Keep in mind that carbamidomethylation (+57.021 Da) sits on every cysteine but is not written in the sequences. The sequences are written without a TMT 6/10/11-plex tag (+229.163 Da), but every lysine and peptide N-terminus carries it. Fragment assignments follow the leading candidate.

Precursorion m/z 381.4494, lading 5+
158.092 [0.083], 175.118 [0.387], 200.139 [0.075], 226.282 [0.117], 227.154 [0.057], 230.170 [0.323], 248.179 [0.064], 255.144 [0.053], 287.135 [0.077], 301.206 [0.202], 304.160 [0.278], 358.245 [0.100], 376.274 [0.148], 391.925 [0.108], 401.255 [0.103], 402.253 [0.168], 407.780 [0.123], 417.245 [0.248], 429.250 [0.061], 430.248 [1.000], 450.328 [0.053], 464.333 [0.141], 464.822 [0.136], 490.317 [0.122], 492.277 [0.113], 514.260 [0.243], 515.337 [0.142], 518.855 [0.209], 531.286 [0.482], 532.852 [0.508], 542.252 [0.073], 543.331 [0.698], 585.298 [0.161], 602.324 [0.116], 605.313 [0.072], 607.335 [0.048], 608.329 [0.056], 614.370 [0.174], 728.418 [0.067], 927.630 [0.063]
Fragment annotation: 230.170: tag ion, 358.245: b3^2+, 376.274: y1, 401.255: b7^3+, 407.780: b4^2+, 490.317: y2, 532.852: b6^2+, 927.630: b5
Top candidate: KGAVLHHLVNK
Estimated confidence: very strong
Modifications: only the fixed ones; Elemental formula: C79[13C]12H154N21[15N]3O19; Error: -1.5 ppm; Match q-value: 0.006; Protein: Chromosome alignment-maintaining phosphoprotein 1 (CHAMP1, Q96JM3); Neutral mass: 1902.211 Da

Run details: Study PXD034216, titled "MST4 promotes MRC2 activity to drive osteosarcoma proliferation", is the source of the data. Source organism: Homo sapiens. Conditions of this sample: strain: SaOS-2; material: osteosarcoma cells; tmt mix: MST4 overexpression and empty vector control, three replicates each. The proteins had been digested by trypsin. Acquisition details: instrument Orbitrap Fusion, fragmentation HCD.